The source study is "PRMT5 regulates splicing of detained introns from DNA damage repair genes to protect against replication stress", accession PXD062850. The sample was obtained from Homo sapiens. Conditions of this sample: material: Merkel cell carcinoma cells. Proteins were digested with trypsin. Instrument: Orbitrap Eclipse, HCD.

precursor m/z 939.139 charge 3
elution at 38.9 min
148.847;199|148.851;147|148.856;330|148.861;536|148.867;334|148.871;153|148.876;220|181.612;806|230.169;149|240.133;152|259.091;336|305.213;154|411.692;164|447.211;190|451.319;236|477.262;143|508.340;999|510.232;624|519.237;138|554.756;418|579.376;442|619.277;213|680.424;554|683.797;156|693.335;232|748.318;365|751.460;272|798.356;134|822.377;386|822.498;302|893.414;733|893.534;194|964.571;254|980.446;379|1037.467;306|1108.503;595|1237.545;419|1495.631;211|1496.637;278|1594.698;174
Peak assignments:
- 451.319: y1
- 508.340: y2
- 579.376: y3
- 680.424: y4
- 751.460: y5
- 822.498: y6
- 893.534: y7
- 964.571: y8
- 477.262: b2
- 693.335: b4
- 822.377: b5
- 893.414: b6
- 980.446: b7
- 1037.467: b8
- 1108.503: b9
- 1237.545: b10
- 1495.631: b12
- 1594.698: b13
- 259.091: int EE
- 305.213: cleaved tag
- 1496.637: b12 13C
Rank 1: (tmtpro)-GDSEEASGAEEEVGTVAAAATAGK(tmtpro)
Estimated confidence: firm, 99%
Elemental formula: C104[13C]14H193N27[15N]4O47; Intensity explained: 58%; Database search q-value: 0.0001; Protein's organism: Homo sapiens; Order taken from the database: G1-D2, S3-E4, G14-V16